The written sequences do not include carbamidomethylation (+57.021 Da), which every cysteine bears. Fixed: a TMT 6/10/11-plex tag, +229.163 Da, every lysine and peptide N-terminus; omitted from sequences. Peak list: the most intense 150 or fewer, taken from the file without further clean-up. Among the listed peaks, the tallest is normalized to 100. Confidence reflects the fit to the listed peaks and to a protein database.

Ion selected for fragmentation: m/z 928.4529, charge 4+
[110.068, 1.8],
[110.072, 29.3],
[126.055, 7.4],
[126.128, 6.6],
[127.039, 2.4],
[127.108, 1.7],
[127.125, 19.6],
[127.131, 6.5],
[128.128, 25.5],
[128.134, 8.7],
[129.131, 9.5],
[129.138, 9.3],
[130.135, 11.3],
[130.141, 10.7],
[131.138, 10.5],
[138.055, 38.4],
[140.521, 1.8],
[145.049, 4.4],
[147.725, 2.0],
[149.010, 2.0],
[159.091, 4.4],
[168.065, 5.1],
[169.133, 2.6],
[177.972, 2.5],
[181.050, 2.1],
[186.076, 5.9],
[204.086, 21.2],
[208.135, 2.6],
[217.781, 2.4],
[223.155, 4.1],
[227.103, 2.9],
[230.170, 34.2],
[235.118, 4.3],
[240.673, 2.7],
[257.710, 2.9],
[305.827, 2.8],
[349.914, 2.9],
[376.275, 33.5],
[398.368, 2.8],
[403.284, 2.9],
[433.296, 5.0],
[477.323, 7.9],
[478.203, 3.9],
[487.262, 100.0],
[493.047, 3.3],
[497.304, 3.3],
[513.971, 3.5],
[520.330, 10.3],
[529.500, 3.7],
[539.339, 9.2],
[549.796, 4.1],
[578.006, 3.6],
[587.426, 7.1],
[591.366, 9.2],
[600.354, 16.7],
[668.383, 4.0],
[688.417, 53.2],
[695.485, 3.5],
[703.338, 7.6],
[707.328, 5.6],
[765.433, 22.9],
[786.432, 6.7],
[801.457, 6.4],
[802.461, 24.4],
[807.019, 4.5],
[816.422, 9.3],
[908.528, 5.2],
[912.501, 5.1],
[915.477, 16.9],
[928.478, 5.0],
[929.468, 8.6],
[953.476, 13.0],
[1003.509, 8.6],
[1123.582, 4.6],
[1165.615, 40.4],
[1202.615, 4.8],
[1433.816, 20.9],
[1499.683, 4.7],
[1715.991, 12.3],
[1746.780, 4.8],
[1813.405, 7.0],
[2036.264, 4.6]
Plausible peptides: {"EIQWESLTTSAAEGAHPS[Phospho]PLMPHENPASGK": 0.40, "EIQWES[Phospho]LTTSAAEGAHPSPLMPHENPASGK": 0.20, "EIQWESLTTS[Phospho]AAEGAHPSPLMPHENPASGK": 0.10, "EIQWESLTT[Phospho]SAAEGAHPSPLMPHENPASGK": 0.10}
The site of the modification is ambiguous.
Neutral mass: 3709.782 Da
Peak identities, assuming the first: 110.072 -> immonium H, 126.128 -> tag reporter, 127.125 -> tag reporter, 127.131 -> tag reporter, 128.128 -> tag reporter, 128.134 -> tag reporter, 129.131 -> tag reporter, 129.138 -> tag reporter, 130.135 -> tag reporter, 130.141 -> tag reporter, 131.138 -> tag reporter, 159.091 -> immonium W, 230.170 -> intact tag, 376.275 -> y1, 433.296 -> y2, 478.203 -> int(PHEN), 520.330 -> y3, 591.366 -> y4, 600.354 -> b3, 688.417 -> y5, 786.432 -> b4, 802.461 -> y6, 915.477 -> b5, 1165.615 -> y9

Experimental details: The origin of the sample is Homo sapiens. Sample conditions: strain: hiPSC-derived retinal pigment epithelium (from IMR-90 fibroblast iPSCs); material: cells. The sample was digested using trypsin. Instrument of acquisition: Q Exactive. Multiply charged fragments may be listed at their singly charged m/z, since the data were charge-deconvoluted.